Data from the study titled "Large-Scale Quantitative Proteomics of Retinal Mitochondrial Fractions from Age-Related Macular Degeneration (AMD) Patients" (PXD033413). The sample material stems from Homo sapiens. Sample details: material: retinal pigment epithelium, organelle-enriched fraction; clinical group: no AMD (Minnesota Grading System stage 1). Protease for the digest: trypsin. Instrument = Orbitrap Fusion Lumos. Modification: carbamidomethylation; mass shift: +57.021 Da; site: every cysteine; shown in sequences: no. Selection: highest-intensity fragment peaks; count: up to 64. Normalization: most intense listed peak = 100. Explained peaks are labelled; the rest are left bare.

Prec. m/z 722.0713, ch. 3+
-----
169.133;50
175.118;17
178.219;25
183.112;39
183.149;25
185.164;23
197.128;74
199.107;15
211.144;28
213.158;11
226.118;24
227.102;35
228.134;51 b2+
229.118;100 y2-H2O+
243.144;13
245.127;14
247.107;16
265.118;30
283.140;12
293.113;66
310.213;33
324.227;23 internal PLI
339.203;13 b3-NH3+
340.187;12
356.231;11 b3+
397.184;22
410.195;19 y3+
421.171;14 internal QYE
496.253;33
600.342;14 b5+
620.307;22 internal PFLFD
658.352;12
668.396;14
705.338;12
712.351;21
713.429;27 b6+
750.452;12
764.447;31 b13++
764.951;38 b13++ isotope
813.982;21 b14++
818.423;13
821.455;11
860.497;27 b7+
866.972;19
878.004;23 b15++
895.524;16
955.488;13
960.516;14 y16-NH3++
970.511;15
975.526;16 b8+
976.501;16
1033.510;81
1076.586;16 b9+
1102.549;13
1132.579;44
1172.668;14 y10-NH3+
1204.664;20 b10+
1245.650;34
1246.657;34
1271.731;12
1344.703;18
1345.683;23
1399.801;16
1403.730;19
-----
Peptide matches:
1) LNKPFLFDTKPLIVQYEV | confident, 99%
Modifications: none | Calculated monoisotopic mass: 2163.1980 Da | Error: -2.7 ppm | Share of listed intensity explained: 32% | Source protein: Calnexin (CANX, P27824) | Location: 135-152 | Observed mass: 2163.192 Da | Residues whose order the peaks leave open: L1-N2, P4-F5, P11-I13, Y16-V18